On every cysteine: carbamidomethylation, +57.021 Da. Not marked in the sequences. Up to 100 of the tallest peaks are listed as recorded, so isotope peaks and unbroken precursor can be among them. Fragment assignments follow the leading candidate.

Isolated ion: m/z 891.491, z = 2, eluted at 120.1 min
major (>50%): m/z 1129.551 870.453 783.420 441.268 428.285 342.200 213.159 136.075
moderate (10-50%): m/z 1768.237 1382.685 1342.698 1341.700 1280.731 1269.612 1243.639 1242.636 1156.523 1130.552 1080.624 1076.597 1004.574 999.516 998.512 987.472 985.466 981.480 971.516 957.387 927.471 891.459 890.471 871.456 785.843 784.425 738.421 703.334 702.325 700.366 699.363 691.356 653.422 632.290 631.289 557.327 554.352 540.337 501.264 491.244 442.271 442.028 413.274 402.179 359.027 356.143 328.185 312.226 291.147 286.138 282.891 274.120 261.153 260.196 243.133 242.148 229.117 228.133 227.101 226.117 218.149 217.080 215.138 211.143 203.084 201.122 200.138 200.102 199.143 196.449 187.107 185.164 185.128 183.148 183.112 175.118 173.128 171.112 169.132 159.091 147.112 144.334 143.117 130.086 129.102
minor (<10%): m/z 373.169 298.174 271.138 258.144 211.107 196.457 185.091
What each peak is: 129.102 [y1-H2O] | 130.086 [y1-NH3] | 147.112 [y1] | 183.148 [PL-CO internal] | 185.091 [SP internal] | 185.128 [LA internal] | 185.164 [a2] | 199.143 [VV internal] | 200.138 [y2-H2O] | 201.122 [y2-NH3] | 211.107 [EV-H2O internal] | 211.143 [PL internal] | 213.159 [b2] | 215.138 [LE-CO internal] | 218.149 [y2] | 227.101 [PE internal] | 229.117 [EV internal] | 243.133 [LE internal] | 312.226 [VVL internal] | 328.185 [EVV internal] | 342.200 [b3] | 356.143 [PEE internal] | 413.274 [a4] | 428.285 [y4] | 441.268 [b4] | 442.271 [b4 iso1] | 491.244 [y9-NH3 2+] | 540.337 [b5] | 557.327 [y5] | 653.422 [b6] | 783.420 [y7] | 784.425 [y7 iso1] | 870.453 [y8] | 871.456 [y8 iso1] | 981.480 [y9-NH3] | 998.512 [y9] | 999.516 [y9 iso1] | 1129.551 [y10] | 1130.552 [y10 iso1] | 1242.636 [y11] | 1243.639 [y11 iso1] | 1341.700 [y12] | 1342.698 [y12 iso1]
Best candidate: VLEVVLMQSPEEPLAK
Confidence: 0.99
Runners-up: none in contention
Modifications: none
Theoretical neutral mass: 1780.9645 Da
Matched intensity: 57%
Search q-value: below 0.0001
Protein: Protein kinase C (PRKCD, A0A671VBB5)
Residues: 66-81
Protein's organism: Sparus aurata
Precursor neutral mass: 1780.967 Da
Probably mixed in: MAAQIIGNMYSLTDQK (2+, m/z 892.44): 203.084 [b2] | 274.120 [b3] | 402.179 [b4] | 691.356 [y6] | 985.466 [y8] | 1156.523 [y10] | 1269.612 [y11] | 1382.685 [y12]

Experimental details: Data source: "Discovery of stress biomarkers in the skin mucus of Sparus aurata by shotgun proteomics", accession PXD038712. The biological source of the sample is Sparus aurata. Experimental condition: material: skin mucus; treatment: hypoxia. Digestion of the proteins employed trypsin. MS/MS acquired on Q Exactive.